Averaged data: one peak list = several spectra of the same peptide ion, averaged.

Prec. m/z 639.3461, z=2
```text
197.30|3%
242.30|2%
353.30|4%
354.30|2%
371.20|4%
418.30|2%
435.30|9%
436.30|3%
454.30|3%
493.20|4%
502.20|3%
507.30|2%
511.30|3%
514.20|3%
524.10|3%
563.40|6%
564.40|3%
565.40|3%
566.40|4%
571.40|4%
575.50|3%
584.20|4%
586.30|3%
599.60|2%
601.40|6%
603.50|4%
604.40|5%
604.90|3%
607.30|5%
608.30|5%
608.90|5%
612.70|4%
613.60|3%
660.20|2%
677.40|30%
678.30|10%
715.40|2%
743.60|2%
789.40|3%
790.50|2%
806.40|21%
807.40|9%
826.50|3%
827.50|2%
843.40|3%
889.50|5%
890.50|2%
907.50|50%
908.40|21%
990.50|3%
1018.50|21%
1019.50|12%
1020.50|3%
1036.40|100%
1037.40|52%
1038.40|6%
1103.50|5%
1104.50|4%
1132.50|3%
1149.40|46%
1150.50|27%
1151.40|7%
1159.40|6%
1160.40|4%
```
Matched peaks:
- 435.30: y3
- 563.40: y4
- 677.40: y5
- 806.40: y6
- 907.50: y7
- 1036.40: y8
- 1149.40: y9
- 242.30: b2
- 371.20: b3
- 601.40: b5
- 715.40: b6
- 843.40: b7
- 990.50: b8
- 1103.50: b9
- 418.30: y3-NH3
- 789.40: y6-NH3
- 889.50: y7-H2O
- 1018.50: y8-H2O
- 353.30: b3-H2O
- 826.50: b7-NH3
- 436.30: y3 isotope
- 678.30: y5 isotope
- 807.40: y6 isotope
- 908.40: y7 isotope
- 1037.40: y8 isotope
- 1104.50: b9 isotope
- 1150.50: y9 isotope
Proposed peptide: KIETENQFLR (prob. 99%)
Modified residues: none | Calculated monoisotopic mass: 1276.6776 Da | Explained intensity: 77% | Backbone bonds with an ion: 9 of 9 | From protein: Homoserine O-succinyltransferase (metAS, P07623) | Position in protein: 47-56 | Organism: Escherichia coli | Order taken from the database: none

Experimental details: The sample comes from Escherichia coli. The spectra were recorded with CID fragmentation. Fragment tolerance: 0.5 m/z.